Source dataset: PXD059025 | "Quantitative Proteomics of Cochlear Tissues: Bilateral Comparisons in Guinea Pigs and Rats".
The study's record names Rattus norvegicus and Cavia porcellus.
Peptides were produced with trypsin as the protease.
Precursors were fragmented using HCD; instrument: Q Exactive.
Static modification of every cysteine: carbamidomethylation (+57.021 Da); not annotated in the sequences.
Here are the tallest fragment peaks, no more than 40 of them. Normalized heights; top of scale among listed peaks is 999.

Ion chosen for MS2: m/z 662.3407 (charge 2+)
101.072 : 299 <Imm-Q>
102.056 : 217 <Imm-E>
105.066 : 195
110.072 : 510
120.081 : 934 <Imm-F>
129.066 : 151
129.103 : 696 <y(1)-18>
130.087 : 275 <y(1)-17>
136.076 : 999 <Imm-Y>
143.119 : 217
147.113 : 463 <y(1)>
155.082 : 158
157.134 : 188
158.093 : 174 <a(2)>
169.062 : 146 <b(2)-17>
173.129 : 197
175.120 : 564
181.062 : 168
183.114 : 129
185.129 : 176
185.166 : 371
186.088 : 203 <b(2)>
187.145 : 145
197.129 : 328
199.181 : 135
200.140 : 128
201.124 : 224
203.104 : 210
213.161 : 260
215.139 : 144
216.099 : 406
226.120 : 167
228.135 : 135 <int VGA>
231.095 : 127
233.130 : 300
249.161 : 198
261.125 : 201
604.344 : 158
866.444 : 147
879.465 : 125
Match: GQPYIDEVGAFK
Match confidence: 60%
Neutral mass: 1322.667 Da